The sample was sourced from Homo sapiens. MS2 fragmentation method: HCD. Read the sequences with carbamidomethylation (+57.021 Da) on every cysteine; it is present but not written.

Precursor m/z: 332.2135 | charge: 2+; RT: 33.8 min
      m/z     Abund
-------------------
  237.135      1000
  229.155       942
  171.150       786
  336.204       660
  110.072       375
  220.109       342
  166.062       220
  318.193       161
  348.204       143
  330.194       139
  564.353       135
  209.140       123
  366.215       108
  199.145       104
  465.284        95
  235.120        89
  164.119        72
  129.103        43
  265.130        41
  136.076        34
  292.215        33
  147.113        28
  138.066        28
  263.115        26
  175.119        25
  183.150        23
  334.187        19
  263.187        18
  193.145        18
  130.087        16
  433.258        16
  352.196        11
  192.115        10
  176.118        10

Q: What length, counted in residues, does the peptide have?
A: A total of 6 residues.

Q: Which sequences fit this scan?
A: VVVHPL [0.95]

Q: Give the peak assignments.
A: {"y2": 229.155, "y3": 366.215, "y4": 465.284, "y5": 564.353, "b2": 199.145, "y3-H2O": 348.204, "a2": 171.150, "int. VH-CO": 209.140, "int. HP": 235.120, "int. VH": 237.135, "int. VHP": 334.187, "int. VVH": 336.204, "int. VVHP": 433.258, "Imm-H": 110.072}

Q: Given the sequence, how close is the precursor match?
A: Taking 332.2130 as the calculated m/z, the error equals +1.4 ppm.

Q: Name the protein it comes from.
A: Pro-epidermal growth factor (EGF, P01133), residues 732 to 737 (shared; other genes: 1).

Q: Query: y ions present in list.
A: y2, y3, y4 and y5.